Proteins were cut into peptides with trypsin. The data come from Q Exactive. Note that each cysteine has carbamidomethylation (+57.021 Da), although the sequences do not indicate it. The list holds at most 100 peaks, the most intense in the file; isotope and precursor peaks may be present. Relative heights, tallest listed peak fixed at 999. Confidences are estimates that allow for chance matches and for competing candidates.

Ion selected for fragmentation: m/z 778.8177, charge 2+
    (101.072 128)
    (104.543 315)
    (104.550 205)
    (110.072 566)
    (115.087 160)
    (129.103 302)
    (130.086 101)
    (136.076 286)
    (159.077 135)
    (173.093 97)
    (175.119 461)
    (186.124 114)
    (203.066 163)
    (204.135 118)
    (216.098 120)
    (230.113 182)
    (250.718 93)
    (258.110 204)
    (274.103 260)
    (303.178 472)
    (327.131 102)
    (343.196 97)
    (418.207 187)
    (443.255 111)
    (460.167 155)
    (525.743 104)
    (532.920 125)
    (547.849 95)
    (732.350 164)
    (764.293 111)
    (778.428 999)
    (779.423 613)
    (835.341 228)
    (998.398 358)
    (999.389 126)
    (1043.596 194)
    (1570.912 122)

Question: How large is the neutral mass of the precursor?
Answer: 1555.621 Da, where the mass equals 2 times (m/z − 1.00728).

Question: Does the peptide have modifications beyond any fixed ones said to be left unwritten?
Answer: No, there is none to report.

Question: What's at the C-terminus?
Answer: R, arginine.

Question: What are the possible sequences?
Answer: SDAADVYAECGDQR (secure, 99%)

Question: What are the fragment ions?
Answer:
101.072,immonium Q
136.076,immonium Y
175.119,y1
203.066,b2
258.110,internal DAA
274.103,b3
303.178,y2
327.131,b4-H2O
418.207,y3
460.167,b5
764.293,y6
835.341,y7
998.398,y8

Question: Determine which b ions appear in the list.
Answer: b2, b3 and b5.